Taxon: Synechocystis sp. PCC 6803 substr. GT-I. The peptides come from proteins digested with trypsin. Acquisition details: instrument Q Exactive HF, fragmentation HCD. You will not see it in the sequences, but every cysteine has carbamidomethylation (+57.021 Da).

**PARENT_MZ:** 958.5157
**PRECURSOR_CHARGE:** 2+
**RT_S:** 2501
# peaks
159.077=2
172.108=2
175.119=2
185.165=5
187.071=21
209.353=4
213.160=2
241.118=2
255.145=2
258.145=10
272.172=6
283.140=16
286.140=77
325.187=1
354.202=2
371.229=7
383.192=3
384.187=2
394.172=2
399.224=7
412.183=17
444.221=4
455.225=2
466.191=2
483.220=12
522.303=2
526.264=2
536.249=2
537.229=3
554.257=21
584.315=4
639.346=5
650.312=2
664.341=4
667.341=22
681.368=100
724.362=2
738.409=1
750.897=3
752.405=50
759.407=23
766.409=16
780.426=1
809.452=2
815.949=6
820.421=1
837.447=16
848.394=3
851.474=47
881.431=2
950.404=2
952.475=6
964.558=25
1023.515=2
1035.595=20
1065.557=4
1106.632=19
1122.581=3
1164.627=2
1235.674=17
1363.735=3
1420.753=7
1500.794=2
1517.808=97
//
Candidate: GEVIPGQEAAIVAPPSQPR
Confidence: 99%
Modified residues: none; Theoretical neutral mass: 1915.0163 Da; Explained intensity: 72%; Cleavages seen: 14 of 18; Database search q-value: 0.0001; Protein match: Small ribosomal subunit protein uS3 (rpsC, P73314); Taxon: Synechocystis sp.
Assignments: [(1517.808, "y15"), (286.140, "b3"), (752.405, "y7"), (851.474, "y8"), (964.558, "y9"), (759.407, "y15 2+"), (554.257, "PGQEAA internal"), (187.071, "b2"), (1035.595, "y10"), (1106.632, "y11"), (412.183, "PGQE internal"), (1235.674, "b13"), (283.140, "PGQ internal"), (483.220, "PGQEA internal"), (258.145, "a3"), (399.224, "b4"), (1420.753, "y14"), (371.229, "a4"), (272.172, "y2"), (815.949, "y16 2+"), (952.475, "b10"), (185.165, "VI-CO internal"), (584.315, "y5"), (1065.557, "b11"), (750.897, "y15-NH3 2+"), (1363.735, "y13"), (159.077, "a2"), (1164.627, "b12"), (175.119, "y1"), (255.145, "y2-NH3"), (881.431, "b9"), (1500.794, "y15-NH3"), (213.160, "VI internal")]